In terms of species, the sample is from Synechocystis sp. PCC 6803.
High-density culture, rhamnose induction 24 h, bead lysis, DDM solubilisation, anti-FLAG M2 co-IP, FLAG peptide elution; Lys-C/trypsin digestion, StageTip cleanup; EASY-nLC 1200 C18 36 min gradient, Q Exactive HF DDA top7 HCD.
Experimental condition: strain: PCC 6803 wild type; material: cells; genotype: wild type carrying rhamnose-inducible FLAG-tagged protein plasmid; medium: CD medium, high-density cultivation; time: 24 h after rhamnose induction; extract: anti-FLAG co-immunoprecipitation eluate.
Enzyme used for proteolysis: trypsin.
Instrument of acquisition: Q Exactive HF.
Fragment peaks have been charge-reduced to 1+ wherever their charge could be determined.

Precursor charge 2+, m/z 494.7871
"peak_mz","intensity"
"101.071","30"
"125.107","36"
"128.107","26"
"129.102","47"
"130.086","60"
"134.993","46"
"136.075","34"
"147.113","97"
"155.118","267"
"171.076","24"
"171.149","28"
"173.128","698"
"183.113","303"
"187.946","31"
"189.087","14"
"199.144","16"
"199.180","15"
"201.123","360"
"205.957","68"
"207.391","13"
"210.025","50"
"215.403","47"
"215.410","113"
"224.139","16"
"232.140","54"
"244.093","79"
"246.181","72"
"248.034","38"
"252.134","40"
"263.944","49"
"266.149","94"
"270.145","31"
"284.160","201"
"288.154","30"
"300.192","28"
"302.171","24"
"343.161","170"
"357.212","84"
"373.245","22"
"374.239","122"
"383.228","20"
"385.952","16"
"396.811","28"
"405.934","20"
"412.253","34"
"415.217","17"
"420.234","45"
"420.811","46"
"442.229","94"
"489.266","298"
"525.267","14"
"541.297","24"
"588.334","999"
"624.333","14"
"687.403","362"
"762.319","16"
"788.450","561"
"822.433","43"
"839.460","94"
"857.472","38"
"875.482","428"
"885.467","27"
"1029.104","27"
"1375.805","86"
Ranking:
  LSTVVDQVK - 0.99
Calculated mass: 987.5601 Da
Mass error: -0.4 ppm
Matched intensity: 77%
Cleavages seen: 8 of 8
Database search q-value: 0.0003
Protein's organism: Synechocystis sp.
Measured neutral mass: 987.560 Da
Peak assignments:
588.334	y5
173.128	a2
788.450	y7
875.482	y8
687.403	y6
201.123	b2
183.113	b2-H2O
489.266	y4
284.160	b3-H2O
343.161	internal-VDQ
374.239	y3
147.113	y1
442.229	internal-VVDQ
357.212	y3-NH3
244.093	internal-DQ
246.181	y2
130.086	y1-NH3
129.102	y1-H2O
857.472	y8-H2O
270.145	internal-STV-H2O
288.154	internal-STV
101.071	imm(Q)
171.149	internal-VV-CO
300.192	internal-TVV
302.171	b3
171.076	internal-ST-H2O
383.228	b4-H2O
415.217	internal-TVVD
199.144	internal-VV
189.087	internal-ST